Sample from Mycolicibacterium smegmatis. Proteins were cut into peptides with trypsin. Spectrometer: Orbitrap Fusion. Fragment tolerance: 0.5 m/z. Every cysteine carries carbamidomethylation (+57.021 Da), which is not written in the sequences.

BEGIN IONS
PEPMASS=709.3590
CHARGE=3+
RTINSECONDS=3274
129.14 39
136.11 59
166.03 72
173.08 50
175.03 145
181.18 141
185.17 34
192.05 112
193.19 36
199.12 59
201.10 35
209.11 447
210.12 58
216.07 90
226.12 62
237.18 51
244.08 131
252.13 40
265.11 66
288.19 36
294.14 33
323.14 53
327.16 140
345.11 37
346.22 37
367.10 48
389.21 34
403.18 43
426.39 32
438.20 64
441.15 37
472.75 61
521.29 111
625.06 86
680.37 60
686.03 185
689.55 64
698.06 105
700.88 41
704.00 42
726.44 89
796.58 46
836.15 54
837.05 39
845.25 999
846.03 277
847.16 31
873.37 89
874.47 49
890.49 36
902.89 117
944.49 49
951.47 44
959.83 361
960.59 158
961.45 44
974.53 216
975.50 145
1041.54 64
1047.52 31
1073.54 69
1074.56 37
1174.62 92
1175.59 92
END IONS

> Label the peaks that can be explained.
175.03 -> y1+ | 288.19 -> y2+ | 389.21 -> y3+ | 625.06 -> y11++ | 689.55 -> y12++ | 845.25 -> y15++ | 902.89 -> y16++ | 959.83 -> y17++ | 686.03 -> y18+++ | 209.11 -> b2+ | 323.14 -> b3+ | 438.20 -> b4+ | 181.18 -> a2+

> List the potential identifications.
AHNDPTLEALGGERFETIR, 99%

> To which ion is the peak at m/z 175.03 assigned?
At m/z 175.03 the ion is y1+, which denotes the last residue (R), charge 1+.